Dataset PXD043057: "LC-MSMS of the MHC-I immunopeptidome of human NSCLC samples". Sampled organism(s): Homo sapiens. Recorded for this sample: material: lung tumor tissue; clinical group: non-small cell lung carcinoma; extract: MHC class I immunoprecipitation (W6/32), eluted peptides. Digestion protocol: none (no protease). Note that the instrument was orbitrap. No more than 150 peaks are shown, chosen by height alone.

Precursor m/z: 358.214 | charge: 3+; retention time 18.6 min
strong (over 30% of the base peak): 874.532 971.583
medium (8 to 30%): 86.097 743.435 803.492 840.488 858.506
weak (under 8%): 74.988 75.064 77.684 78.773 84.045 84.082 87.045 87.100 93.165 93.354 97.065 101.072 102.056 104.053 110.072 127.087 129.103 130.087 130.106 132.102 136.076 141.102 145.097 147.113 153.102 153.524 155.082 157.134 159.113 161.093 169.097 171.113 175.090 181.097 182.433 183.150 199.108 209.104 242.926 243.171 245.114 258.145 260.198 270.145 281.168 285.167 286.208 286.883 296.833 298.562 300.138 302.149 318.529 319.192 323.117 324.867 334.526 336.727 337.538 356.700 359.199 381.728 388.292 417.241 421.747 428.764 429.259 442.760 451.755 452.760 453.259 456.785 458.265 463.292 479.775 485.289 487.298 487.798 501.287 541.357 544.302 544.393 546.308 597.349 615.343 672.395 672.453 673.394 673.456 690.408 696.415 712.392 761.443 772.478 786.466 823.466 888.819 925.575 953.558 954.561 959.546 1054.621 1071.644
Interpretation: TPAMQRKKL, 0.99
Mods: none
Molecular formula: C46H85N15O12S
Theoretical neutral mass: 1071.6223 Da
Share of listed intensity explained: 65%
Bonds covered: 8 of 8
Protein match: ATP-binding cassette sub-family F member 2 (ABCF2, Q9UG63)
Protein positions: 218-226
Neutral mass: 1071.620 Da
Order taken from the database: none
Peaks accounted for: 971.583 y8; 874.532 y7; 803.492 y6; 86.097 imm L/I; 84.045 imm Q-NH3; 141.102 internal-PA-CO; 171.113 a2; 169.097 internal-PA; 954.561 y8-NH3; 672.453 y5; 712.392 internal-PAMQRK; 84.082 imm K-NH3; 132.102 y1; 260.198 y2; 429.259 y7-NH3(2+); 199.108 b2; 541.357 internal-QRKK; 101.072 imm Q; 544.393 y4; 336.727 y5(2+); 544.302 internal-MQRK; 388.292 y3; 87.100 imm L/I M+1; 243.171 y2-NH3; 270.145 b3; 786.466 y6-NH3; 104.053 imm M; 300.138 internal-PAM; 285.167 internal-QR; 673.456 y5 M+1; 181.097 b2-H2O